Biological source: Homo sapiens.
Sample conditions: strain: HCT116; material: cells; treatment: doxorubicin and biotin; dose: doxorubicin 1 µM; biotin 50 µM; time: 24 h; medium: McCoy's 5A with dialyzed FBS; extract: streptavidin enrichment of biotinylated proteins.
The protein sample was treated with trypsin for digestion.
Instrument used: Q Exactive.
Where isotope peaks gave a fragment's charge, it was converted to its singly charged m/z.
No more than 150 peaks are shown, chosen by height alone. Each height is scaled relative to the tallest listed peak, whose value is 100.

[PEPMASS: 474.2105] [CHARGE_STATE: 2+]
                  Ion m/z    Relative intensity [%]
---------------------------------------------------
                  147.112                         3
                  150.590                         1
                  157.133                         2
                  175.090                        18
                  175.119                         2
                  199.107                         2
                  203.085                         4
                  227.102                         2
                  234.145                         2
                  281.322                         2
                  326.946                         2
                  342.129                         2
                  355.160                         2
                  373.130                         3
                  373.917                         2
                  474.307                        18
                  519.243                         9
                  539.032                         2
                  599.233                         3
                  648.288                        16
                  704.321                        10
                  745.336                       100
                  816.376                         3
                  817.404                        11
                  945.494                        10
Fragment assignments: y(1) +K (147.112); y(4) +DQE (519.243); y(5) +E (648.288); y(6) +P (745.336); y(7) +A (816.376); b(2) +MA (203.085); a(2) (175.090); int. PE-CO (199.107); int. PE (227.102); int. PED (342.129); int. PEDQE (599.233)
Peptide: MAPEDQEK, probability 99%
Modified residues: none | Molecular formula: C38H62N10O16S | Precursor mass error: -0.2 ppm | Share of listed intensity explained: 70% | Bonds covered: 5 of 7 | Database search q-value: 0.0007 | Protein match: Paired amphipathic helix protein Sin3b (SIN3B, O75182) | Observed mass: 946.406 Da | Order not fixed by the main ion series: D5-E7